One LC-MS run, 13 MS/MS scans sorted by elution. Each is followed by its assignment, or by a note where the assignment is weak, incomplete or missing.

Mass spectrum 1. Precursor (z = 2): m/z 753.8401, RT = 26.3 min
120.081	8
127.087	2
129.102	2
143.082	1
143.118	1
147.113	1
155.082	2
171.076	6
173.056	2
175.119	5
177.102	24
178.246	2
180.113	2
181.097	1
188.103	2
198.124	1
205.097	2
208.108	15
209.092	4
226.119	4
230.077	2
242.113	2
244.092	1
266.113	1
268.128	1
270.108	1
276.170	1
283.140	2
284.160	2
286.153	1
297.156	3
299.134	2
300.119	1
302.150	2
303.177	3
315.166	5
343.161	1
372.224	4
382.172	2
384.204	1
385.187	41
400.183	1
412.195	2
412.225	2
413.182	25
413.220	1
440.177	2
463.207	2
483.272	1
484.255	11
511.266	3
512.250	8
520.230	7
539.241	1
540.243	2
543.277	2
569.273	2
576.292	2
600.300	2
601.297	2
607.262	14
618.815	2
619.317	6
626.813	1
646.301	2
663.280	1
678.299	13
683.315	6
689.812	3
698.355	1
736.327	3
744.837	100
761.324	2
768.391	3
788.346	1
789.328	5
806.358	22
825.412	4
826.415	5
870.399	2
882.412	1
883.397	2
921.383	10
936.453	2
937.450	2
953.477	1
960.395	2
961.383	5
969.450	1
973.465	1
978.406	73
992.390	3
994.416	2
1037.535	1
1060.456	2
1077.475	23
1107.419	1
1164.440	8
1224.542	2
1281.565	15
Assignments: y1 +R (175.119); y2 +Q (303.177); y3 +C(cam) (463.207); y4 +G (520.230); y5 +S (607.262); y6 +A (678.299); y7 +Q (806.358); y8 +D (921.383); y9 +G (978.406); y10 +V (1077.475); y10^2 (539.241); y11 +F (1224.542); y12 +G (1281.565); y13^2 +P (689.812); b2 +QP (226.119); b3 +G (283.140); y2-17 (286.153); y7-18 (788.346); y7-17 (789.328); y9-18 (960.395); y9-17 (961.383); y10-17 (1060.456); b2-18 (208.108); b2-17 (209.092); b3-17 (266.113); b4-18 (412.195); b4-17 (413.182); b5-18 (511.266); b5-17 (512.250); b6-17 (569.273); b7-18 (683.315); b9-18 (882.412); b9-17 (883.397); b10-18 (969.450); a2 (198.124); p-18^2 (744.837); internal-PG-28 (127.087); internal-PG (155.082); internal-GD (173.056); internal-GF-28 (177.102); internal-GF (205.097); internal-DQ (244.092); internal-PGF (302.150); internal-VGDQ (400.183); Imm-F (120.081)
Matches:
1. QPGFVGDQASGC(cam)QR (confidence 0.99)

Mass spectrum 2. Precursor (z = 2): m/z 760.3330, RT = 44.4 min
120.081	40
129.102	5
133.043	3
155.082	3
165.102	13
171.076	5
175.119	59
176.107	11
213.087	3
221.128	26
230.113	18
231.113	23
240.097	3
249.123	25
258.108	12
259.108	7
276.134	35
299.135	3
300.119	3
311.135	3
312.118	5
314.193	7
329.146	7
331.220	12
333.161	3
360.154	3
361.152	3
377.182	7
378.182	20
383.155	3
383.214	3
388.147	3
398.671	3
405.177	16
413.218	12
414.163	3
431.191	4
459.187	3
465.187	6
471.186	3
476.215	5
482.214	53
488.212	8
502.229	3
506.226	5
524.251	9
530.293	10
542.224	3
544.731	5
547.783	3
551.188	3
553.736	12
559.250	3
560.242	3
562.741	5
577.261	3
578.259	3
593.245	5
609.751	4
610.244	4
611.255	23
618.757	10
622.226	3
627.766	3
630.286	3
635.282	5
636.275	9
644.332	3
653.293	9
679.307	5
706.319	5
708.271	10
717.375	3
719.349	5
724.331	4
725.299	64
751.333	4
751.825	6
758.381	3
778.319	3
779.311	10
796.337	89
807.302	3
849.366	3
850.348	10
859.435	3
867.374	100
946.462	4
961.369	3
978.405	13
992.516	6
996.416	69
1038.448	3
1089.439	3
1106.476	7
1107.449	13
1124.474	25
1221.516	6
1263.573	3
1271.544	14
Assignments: y1 +R (175.119); y2 +R (331.220); y3 +C(triox) (482.214); y4 +E (611.255); y5 +N (725.299); y6 +A (796.337); y6^2 (398.671); y7 +A (867.374); y8 +E (996.416); y9 +Q (1124.474); y9^2 (562.741); y10 +F (1271.544); y10^2 (636.275); b2 +FT (249.123); b4 +FQ (524.251); b5 +E (653.293); b6 +A (724.331); b9 +ANE (1038.448); y2-17 (314.193); y3-17 (465.187); y4-18 (593.245); y5-17 (708.271); y6-18 (778.319); y6-17 (779.311); y7-18 (849.366); y7-17 (850.348); y8-18 (978.405); y9-17 (1107.449); y9-18^2 (553.736); y10-17^2 (627.766); b2-18 (231.113); b3-18 (378.182); b5-18 (635.282); b6-18 (706.319); a2 (221.128); p-18^2 (751.333); p-17^2 (751.825); internal-QE-28 (230.113); internal-QE-18 (240.097); internal-QE (258.108); internal-FQ (276.134); internal-QEA-18 (311.135); internal-QEA (329.146); internal-TFQ (377.182); internal-FQE (405.177); internal-FQEA (476.215); internal-TFQE (506.226); internal-NEC(triox)R (551.188); Imm-F (120.081)
Matches:
1. FTFQEAANEC(triox)RR (confidence 0.90)

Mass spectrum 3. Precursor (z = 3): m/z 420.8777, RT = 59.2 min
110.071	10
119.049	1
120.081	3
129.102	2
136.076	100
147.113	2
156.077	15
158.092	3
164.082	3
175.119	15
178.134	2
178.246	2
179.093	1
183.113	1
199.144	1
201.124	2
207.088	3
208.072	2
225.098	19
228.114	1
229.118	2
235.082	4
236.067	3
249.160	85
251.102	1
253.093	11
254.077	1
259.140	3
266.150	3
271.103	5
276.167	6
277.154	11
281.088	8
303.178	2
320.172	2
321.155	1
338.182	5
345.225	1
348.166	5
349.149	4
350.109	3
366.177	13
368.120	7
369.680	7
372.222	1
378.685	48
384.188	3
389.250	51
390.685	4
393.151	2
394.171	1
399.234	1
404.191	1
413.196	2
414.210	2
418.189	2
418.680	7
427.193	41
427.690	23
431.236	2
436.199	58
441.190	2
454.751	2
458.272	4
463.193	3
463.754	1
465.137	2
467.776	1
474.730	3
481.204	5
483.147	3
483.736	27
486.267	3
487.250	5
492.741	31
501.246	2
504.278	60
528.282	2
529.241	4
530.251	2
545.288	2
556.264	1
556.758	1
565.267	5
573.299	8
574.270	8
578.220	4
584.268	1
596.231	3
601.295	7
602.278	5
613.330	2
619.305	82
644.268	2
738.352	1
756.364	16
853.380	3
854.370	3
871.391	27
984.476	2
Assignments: y1 +R (175.119); y2 +T (276.167); y3 +L (389.250); y4 +N(deam) (504.278); y5 +N(deam) (619.305); y6 +H (756.364); y6^2 (378.685); y7 +D (871.391); y7^2 (436.199); y8 +L (984.476); y8^2 (492.741); y9^2 +Y (574.270); b2 +LY (277.154); y1-17 (158.092); y4-18 (486.267); y5-18 (601.295); y5-17 (602.278); y6-18 (738.352); y6-18^2 (369.680); y7-18 (853.380); y7-18^2 (427.193); y8-18^2 (483.736); y9-18^2 (565.267); b4-18 (487.250); b7-18 (854.370); b7-18^2 (427.690); a2 (249.160); internal-LD-28 (201.124); internal-DH-28 (225.098); internal-LD (229.118); internal-DH (253.093); internal-LDH (366.177); internal-DHN(deam) (368.120); internal-LDHN(deam) (481.204); internal-DHN(deam)N(deam) (483.147); internal-YLDH (529.241); Imm-H (110.071); Imm-Y (136.076)
Matches:
1. LYLDHN(deam)N(deam)LTR (confidence 0.99)

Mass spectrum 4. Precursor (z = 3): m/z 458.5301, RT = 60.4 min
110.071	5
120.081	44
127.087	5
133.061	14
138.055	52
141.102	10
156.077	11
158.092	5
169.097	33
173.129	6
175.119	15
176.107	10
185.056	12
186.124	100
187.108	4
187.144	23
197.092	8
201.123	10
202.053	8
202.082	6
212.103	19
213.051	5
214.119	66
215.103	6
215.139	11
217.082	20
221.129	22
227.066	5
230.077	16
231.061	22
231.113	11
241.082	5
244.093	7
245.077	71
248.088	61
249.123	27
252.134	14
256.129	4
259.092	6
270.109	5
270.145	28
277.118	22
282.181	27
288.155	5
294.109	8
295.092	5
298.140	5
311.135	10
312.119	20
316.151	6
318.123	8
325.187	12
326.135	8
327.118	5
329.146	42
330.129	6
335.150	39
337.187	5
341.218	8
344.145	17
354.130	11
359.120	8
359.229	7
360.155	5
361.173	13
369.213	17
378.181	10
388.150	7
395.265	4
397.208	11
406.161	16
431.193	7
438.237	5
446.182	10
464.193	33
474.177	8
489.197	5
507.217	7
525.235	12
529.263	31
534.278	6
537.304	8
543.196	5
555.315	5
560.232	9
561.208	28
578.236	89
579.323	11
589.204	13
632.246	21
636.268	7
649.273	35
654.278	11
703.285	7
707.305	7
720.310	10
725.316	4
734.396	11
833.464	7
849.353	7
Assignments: y1 +R (175.119); y2 +C(cam) (335.150); y3 +E (464.193); y4 +N (578.236); y5 +A (649.273); y6 +A (720.310); y7 +E (849.353); b2 +FT (249.123); b4 +FQ(deam) (525.235); b5 +E (654.278); b6 +A (725.316); y1-17 (158.092); y2-17 (318.123); y3-18 (446.182); y4-17 (561.208); y5-17 (632.246); y6-17 (703.285); b2-18 (231.113); b3-18 (378.181); b5-18 (636.268); b6-18 (707.305); a2 (221.129); internal-Q(deam)EA-18 (312.119); internal-Q(deam)EA (330.129); internal-FQ(deam)E-18 (388.150); internal-FQ(deam)E (406.161); Imm-F (120.081)
Matches:
1. FTFQ(deam)EAANEC(cam)R (confidence 0.99)

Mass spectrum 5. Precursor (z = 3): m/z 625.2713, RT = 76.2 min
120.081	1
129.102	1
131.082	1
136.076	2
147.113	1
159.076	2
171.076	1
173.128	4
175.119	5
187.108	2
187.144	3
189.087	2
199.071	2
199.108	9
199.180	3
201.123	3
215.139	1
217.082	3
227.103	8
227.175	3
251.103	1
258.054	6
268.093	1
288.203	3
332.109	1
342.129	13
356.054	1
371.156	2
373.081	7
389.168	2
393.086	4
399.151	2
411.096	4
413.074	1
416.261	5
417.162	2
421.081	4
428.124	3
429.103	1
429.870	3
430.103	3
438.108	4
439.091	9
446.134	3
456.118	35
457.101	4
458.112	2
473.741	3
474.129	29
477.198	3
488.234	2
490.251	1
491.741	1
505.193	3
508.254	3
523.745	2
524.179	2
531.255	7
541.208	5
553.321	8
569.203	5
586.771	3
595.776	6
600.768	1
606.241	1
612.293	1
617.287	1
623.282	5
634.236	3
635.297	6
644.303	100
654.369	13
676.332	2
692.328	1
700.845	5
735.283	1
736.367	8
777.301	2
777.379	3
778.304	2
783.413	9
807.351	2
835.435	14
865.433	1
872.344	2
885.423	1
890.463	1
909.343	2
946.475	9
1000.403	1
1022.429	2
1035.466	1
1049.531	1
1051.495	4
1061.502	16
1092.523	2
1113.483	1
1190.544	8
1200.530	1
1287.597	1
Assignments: y1 +R (175.119); y2 +L (288.203); y3 +Q (416.261); y4 +H (553.321); y5 +T (654.369); y6 +E (783.413); y7 +Y (946.475); y7^2 (473.741); y8 +D (1061.502); y8^2 (531.255); y9 +E (1190.544); y9^2 (595.776); y10 +P (1287.597); y10^2 (644.303); y11^2 +I (700.845); b2 +C(cam)N(-nh3) (258.054); b3 +D (373.081); b4 +T (474.129); y9-18^2 (586.771); y10-18^2 (635.297); y11-17^2 (692.328); b3-17 (356.054); b4-18 (456.118); b4-17 (457.101); b5-18 (569.203); a4 (446.134); internal-TI-28 (187.144); internal-DT-28 (189.087); internal-DT-18 (199.071); internal-PE-28 (199.108); internal-TI (215.139); internal-DT (217.082); internal-PE (227.103); internal-PED (342.129); internal-PEDY (505.193); internal-PEDYE (634.236); internal-PEDYET (735.283); Imm-Y (136.076)
Matches:
1. C(cam)N(-nh3)DTIPEDYETHQLR (confidence 0.75)
2. none of these (confidence 0.25)

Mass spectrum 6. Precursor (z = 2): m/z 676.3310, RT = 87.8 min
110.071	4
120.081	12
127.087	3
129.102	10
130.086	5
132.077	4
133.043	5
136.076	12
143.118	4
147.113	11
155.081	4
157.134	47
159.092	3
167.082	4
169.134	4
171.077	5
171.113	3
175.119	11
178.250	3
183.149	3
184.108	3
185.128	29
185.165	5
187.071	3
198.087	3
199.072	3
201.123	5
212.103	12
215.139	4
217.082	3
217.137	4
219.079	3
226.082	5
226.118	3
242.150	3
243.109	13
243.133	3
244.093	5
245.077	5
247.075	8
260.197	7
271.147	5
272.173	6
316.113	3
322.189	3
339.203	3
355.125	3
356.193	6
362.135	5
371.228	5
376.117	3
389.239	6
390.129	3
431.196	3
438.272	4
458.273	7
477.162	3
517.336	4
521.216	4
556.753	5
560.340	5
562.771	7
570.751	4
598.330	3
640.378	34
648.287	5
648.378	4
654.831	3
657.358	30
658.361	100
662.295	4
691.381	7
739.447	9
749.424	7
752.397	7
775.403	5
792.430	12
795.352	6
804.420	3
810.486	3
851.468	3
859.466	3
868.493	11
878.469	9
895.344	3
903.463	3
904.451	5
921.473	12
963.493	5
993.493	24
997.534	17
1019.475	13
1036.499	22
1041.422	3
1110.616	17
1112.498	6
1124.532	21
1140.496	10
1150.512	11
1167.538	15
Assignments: y1 +K (147.113); y2 +L (260.197); y3 +E (389.239); y4 +K(carb) (560.340); y5 +M (691.381); y6 +T (792.430); y7 +E (921.473); y8 +D (1036.499); y9 +M (1167.538); b2 +AL (185.128); b4 +MD (431.196); y1-18 (129.102); y1-17 (130.086); y3-18 (371.228); y6-17 (775.403); y7-18 (903.463); y7-17 (904.451); y8-17 (1019.475); y9-17 (1150.512); a2 (157.134); internal-MDE (376.117); internal-MDET (477.162)
Matches:
1. ALMDETMK(carb)ELK (confidence 0.90)

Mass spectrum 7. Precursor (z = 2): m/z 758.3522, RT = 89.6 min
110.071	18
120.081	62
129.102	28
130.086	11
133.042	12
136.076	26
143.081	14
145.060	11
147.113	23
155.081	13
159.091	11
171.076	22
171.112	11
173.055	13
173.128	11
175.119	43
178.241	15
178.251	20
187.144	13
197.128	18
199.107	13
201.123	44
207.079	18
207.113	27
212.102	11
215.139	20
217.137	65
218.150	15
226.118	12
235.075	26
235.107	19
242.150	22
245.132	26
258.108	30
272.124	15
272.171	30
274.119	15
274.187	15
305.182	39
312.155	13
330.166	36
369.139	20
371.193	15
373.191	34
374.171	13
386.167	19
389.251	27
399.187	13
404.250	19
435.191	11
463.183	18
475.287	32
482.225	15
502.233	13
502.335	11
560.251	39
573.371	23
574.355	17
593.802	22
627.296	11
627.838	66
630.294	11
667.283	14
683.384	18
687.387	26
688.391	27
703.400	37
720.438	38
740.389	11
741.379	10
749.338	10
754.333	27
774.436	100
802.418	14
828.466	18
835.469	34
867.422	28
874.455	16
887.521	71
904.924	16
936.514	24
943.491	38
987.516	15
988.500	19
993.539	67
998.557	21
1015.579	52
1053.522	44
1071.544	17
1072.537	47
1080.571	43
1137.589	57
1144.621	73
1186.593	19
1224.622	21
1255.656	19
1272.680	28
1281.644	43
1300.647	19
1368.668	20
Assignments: y5 (560.251); y7 +GH (754.333); y8 +I (867.422); y12 (1281.644); b2 +M(ox)S (235.075); b4 +DL (463.183); b10 (1053.522); b13 +IDS (1368.668); b2-64 (171.076); b4-64 (399.187); a2 (207.079); a4 (435.191); p-18^2 (749.338); Imm-H (110.071)
Matches:
1. M(ox)SDLSVIGHPIDSE (confidence 0.60)
2. none of these (confidence 0.40)

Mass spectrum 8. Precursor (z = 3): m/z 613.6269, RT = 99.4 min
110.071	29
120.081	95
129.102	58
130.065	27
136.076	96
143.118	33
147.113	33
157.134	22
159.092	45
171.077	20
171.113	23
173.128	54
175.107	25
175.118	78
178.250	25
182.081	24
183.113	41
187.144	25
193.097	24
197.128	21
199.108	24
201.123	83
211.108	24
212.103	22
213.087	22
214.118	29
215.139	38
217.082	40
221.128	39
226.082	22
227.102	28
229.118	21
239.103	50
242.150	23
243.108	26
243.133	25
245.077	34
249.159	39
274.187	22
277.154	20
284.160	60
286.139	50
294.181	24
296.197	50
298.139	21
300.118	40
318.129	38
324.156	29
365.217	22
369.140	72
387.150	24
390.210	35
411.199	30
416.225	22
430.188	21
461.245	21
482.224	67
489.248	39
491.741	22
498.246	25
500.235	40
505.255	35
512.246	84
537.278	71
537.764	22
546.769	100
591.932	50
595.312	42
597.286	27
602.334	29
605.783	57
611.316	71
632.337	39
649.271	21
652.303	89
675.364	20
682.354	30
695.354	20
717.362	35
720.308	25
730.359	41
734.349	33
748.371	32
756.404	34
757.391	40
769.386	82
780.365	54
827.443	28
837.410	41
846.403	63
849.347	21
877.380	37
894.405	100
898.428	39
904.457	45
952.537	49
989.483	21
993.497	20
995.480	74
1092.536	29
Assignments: y1 +R (175.118); y3 +TN (390.210); y4 +F (537.278); y5 +D (652.303); y6 +Q (780.365); y7 +N (894.405); b4 (489.248); b5 +I (602.334); b6 +D (717.362); b7 +E (846.403); y7-17 (877.380); y14-18^2 (837.410); Imm-F (120.081)
Matches:
1. M(ox)K(carb)GLIDEVNQDFTNR (confidence 0.45)
2. (carb)-M(ox)KGLIDEVNQDFTNR (confidence 0.35)
3. none of these (confidence 0.20)

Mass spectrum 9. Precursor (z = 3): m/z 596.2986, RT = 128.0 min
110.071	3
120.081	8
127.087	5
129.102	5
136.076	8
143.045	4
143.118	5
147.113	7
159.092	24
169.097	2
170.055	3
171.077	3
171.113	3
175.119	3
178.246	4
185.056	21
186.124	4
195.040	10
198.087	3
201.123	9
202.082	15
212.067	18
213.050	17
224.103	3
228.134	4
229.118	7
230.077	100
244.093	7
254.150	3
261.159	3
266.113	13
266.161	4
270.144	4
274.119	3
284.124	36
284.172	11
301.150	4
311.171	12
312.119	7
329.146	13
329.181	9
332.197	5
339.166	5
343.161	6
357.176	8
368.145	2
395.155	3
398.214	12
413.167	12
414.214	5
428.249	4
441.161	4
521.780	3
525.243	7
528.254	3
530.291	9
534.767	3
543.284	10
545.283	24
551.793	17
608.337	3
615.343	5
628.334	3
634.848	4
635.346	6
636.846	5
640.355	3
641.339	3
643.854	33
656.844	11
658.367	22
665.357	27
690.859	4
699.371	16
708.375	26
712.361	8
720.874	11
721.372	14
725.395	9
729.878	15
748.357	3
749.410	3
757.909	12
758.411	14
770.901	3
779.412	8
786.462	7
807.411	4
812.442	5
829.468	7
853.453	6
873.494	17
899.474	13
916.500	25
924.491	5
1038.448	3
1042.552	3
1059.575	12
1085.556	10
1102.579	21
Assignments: y1 +K (147.113); y2 +H (284.172); y3 +N (398.214); y4 +F (545.283); y5 +I (658.367); y6 +K(carb) (829.468); y7 +S (916.500); y8 +W (1102.579); y8^2 (551.793); y9^2 +I (608.337); y10^2 +G (636.846); y11^2 +G (665.357); y12^2 +E (729.878); y13^2 +V (779.412); b2 +DN (230.077); b3 +V (329.146); y1-18 (129.102); y2-18 (266.161); y4-17 (528.254); y5-17 (641.339); y6-17 (812.442); y7-17 (899.474); y8-17 (1085.556); y8-17^2 (543.284); y10-17^2 (628.334); y11-17^2 (656.844); y12-18^2 (720.874); y12-17^2 (721.372); y13-17^2 (770.901); b2-18 (212.067); b2-17 (213.050); b3-17 (312.119); b4-17 (441.161); a2 (202.082); a3 (301.150); internal-GI-28 (143.118); internal-GI (171.113); internal-VE-28 (201.123); internal-GGI (228.134); internal-VE (229.118); internal-EGG (244.093); internal-IF (261.159); internal-WS (274.119); internal-NVE (343.161); internal-EGGI (357.176); internal-GGIW (414.214); Imm-H (110.071); Imm-F (120.081); Imm-W (159.092)
Matches:
1. DNVEGGIWSK(carb)IFNHK (confidence 0.90)

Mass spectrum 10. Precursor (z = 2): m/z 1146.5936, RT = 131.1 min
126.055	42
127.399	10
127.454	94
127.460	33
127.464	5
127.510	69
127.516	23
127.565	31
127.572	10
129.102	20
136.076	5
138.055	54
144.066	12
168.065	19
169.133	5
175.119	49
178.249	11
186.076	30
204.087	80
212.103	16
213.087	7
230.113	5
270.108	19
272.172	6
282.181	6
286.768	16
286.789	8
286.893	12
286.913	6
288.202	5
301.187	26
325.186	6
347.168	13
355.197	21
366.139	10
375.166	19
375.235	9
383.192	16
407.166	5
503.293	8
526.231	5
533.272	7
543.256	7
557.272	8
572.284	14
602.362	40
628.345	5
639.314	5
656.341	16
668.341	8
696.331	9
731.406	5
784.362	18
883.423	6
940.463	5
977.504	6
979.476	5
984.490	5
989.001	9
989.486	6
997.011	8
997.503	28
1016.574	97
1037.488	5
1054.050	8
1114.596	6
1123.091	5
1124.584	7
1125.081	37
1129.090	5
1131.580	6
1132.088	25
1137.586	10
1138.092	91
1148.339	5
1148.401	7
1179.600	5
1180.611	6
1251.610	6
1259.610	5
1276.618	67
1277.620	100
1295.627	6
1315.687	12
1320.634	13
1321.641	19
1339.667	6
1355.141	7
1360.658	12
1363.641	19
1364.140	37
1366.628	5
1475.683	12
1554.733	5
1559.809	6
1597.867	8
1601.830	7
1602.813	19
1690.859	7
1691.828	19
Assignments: no assignments
Matches: unidentified

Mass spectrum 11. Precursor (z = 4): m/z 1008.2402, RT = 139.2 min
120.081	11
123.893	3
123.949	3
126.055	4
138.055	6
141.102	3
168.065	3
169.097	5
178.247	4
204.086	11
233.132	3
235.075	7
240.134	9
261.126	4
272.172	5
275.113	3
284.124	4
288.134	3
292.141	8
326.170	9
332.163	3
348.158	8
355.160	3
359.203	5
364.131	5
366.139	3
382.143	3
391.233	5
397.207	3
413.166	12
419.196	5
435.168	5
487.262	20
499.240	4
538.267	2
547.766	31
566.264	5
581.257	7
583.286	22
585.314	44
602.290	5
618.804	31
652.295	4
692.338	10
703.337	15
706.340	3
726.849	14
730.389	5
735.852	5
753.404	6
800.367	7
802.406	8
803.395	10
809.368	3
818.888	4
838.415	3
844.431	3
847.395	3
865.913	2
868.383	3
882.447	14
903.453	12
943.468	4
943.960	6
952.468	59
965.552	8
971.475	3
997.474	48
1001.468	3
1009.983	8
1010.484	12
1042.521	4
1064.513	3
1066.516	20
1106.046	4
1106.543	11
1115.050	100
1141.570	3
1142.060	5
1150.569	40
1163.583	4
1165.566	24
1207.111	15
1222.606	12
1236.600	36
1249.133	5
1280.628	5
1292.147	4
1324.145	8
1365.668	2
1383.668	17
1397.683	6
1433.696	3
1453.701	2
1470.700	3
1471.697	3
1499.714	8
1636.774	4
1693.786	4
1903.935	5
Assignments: y2 +PR (272.172); y3 +S (359.203); y4 +Q (487.262); y5 +D (602.290); y6 +T (703.337); y7 +V (802.406); y8 +T (903.453); y9 +Y (1066.516); y11 +GV (1222.606); y13 +NY (1499.714); y14 +H (1636.774); y14^2 (818.888); y15 +G (1693.786); y15^2 (847.395); y17 +PL (1903.935); y17^2 (952.468); y18^2 +D (1009.983); y20^2 +PL (1115.050); y21^2 +A (1150.569); y22^2 +L (1207.111); y23^2 +M(ox) (1280.628); y24^2 +S (1324.145); y25^2 +F (1397.683); b2 +H(cam)P (292.141); b5 +PPV (585.314); b7 +PA (753.404); b8 +E (882.447); b9 +D (997.474); b9^2 (499.240); b10^2 +P (547.766); b11 +A (1165.566); b11^2 (583.286); b12 +A (1236.600); b12^2 (618.804); b13 +F (1383.668); b13^2 (692.338); b14 +S (1470.700); b14^2 (735.852); b15^2 +M(ox) (809.368); b16^2 +L (865.913); y17-18^2 (943.468); y17-17^2 (943.960); y18-17^2 (1001.468); y20-18^2 (1106.046); y20-17^2 (1106.543); y21-18^2 (1141.570); y21-17^2 (1142.060); y24-64^2 (1292.147); b13-18 (1365.668); b14-18^2 (726.849); b15-18^2 (800.367); internal-PA-28 (141.102); internal-PA (169.097); internal-M(ox)L-28 (233.132); internal-SM(ox) (235.075); internal-PAA (240.134); internal-M(ox)L (261.126); internal-DPA (284.124); internal-PLD (326.170); internal-M(ox)LA (332.163); internal-SM(ox)L (348.158); internal-DPAA (355.160); internal-FSM(ox)-18 (364.131); internal-FSM(ox) (382.143); internal-PPPV (391.233); internal-VPAE (397.207); internal-PAED (413.166); internal-SM(ox)LA (419.196); internal-PAEDPA (581.257); Imm-F (120.081); y18^2 13C (1010.484); b14 13C (1471.697)
Matches:
1. H(cam)PPPVPAEDPAAFSM(ox)LAPLDPLGHNYGVYTVTDQSPR (confidence 0.65)
2. (cam)-HPPPVPAEDPAAFSM(ox)LAPLDPLGHNYGVYTVTDQSPR (confidence 0.05)
3. none of these (confidence 0.30)

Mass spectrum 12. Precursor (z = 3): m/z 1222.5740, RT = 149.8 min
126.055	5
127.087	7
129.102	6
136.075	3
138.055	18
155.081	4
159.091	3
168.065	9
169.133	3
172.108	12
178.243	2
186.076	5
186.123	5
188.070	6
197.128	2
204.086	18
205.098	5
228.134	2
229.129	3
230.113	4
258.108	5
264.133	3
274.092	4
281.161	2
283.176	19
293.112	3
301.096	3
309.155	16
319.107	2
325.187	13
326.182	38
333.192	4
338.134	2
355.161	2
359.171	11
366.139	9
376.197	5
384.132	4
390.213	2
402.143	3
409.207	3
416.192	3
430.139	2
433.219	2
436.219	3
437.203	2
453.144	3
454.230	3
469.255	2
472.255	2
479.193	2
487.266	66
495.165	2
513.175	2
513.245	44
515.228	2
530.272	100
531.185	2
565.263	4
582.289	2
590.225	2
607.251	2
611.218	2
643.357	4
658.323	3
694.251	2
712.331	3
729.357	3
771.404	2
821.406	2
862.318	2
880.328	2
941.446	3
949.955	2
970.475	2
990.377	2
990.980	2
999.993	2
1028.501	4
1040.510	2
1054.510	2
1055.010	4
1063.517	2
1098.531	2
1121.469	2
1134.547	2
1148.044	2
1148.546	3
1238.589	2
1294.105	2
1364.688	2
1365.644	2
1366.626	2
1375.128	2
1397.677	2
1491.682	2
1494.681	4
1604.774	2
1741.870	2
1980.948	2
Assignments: y1 +W (205.098); y2 +K(carb) (376.197); y3 +G (433.219); y4 +P (530.272); y5 +I (643.357); b2 +QE (258.108); b3 +P (355.161); b4 +V (454.230); b5 +Q (582.289); b6 +F (729.357); b9 +GEI (1028.501); b17^2 (949.955); b19^2 +VQ (1063.517); y2-17 (359.171); y3-17 (416.192); y4-17 (513.245); b3-17 (338.134); b4-18 (436.219); b4-17 (437.203); b5-17 (565.263); b6-17 (712.331); b14-17 (1491.682); b15-17 (1604.774); b17-17^2 (941.446); b18-17 (1980.948); b18-17^2 (990.980); b19-18^2 (1054.510); b19-17^2 (1055.010); b20-17^2 (1148.044); b22-17^2 (1294.105); a2 (230.113); internal-IGG (228.134); internal-C(cam)GT-18 (301.096); internal-C(cam)GT (319.107); internal-PVQ (325.187); internal-PGK(carb) (326.182); internal-YEC(cam) (453.144); internal-PVQF (472.255); internal-WYE (479.193); internal-QWYE (607.251); internal-PVQFGE (658.323); Imm-Y (136.075); Imm-W (159.091); b20-17^2 13C (1148.546)
Matches:
1. QEPVQFGEIGGHTQINYVQWYEC(cam)GTTIPGK(carb)W (confidence 0.40)
2. none of these (confidence 0.60)

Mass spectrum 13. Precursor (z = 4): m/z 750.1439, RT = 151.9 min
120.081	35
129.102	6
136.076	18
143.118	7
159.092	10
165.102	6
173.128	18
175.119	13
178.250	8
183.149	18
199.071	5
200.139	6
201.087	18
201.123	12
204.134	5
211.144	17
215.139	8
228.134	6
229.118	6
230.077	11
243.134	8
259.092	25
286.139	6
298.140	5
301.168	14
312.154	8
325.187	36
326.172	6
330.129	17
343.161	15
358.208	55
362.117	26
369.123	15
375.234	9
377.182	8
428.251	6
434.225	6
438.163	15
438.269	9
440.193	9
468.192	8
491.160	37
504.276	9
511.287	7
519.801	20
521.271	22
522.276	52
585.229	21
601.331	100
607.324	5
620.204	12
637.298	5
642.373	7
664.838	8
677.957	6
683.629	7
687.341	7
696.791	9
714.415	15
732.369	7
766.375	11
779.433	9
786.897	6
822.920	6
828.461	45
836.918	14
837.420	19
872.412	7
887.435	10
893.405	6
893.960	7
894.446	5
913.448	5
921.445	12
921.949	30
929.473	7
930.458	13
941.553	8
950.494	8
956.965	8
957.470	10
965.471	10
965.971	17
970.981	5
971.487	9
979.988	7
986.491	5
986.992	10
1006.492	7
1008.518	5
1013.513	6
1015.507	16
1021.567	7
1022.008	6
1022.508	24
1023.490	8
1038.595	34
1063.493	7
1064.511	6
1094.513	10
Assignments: y1 +R (175.119); y3 +SL (375.234); y4 +E (504.276); y5 +P (601.331); y5^2 (301.168); y6 +L (714.415); y7 +N (828.461); y8 +L (941.553); y9 +P (1038.595); y9^2 (519.801); b2 +LN(deam) (229.118); b3 +N (343.161); b13^2 (766.375); b14^2 +L (822.920); b15^2 +E (887.435); y3-17 (358.208); y9-17 (1021.567); y9-17^2 (511.287); b6-17 (687.341); b11-17^2 (664.838); b16-18^2 (921.949); b17-18^2 (971.487); a2 (201.123); internal-PLN (325.187); internal-PLNL (438.269); Imm-F (120.081); Imm-Y (136.076)
Matches:
1. LN(deam)NLTFLYLDHN(deam)ALESVPLNLPESLR (confidence 0.55)
2. LNN(deam)LTFLYLDHN(deam)ALESVPLNLPESLR (confidence 0.35)
3. LN(deam)N(deam)LTFLYLDHNALESVPLNLPESLR (confidence 0.05)

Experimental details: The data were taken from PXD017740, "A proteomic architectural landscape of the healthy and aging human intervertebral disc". Species: Homo sapiens. The sample: material: intervertebral disc; extract: 4M guanidine hydrochloride extract, tryptic peptides; fraction: high pH reversed-phase fraction 2. Proteins were digested with trypsin. Recorded with HCD fragmentation (instrument: Orbitrap Fusion Lumos).